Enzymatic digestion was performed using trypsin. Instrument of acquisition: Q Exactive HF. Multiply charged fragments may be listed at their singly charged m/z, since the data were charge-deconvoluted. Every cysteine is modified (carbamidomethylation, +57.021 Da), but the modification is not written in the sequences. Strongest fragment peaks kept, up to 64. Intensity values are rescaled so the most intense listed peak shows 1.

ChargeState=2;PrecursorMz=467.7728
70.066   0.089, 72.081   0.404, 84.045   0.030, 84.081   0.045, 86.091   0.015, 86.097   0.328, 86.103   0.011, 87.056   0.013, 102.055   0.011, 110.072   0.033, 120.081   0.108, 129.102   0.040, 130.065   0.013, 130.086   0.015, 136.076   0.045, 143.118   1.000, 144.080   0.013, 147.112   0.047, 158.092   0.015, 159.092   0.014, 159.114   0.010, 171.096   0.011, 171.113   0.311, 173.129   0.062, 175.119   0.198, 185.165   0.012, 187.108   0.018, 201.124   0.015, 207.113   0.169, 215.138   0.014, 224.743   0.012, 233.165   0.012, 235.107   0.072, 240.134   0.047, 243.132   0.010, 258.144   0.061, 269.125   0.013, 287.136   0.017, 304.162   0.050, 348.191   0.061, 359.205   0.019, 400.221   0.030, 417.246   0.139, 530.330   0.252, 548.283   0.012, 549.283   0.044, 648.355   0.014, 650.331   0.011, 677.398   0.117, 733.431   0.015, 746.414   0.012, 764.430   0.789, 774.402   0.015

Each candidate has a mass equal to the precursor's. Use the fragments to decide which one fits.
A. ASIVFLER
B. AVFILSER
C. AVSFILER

AVSFILER, choice C. b and y ions matched in the spectrum: 3 for A, 4 for B and 8 for C.

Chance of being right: 99%
Matched peaks:
a2 143.118
y6 764.430
immonium V 72.081
immonium L/I 86.097
b2 171.113
y4 530.330
y1 175.119
internal-SF-CO 207.113
y3 417.246
y5 677.398
immonium F 120.081
internal-SF 235.107
b3 258.144
internal-SFI 348.191
y2 304.162
b3-H2O 240.134
y3-NH3 400.221
immonium E-H2O 84.045
internal-VS 187.108
y2-NH3 287.136
y1-NH3 158.092
internal-LE-CO 215.138
y6-H2O 746.414
immonium E 102.055
internal-VS-CO 159.114
internal-LE 243.132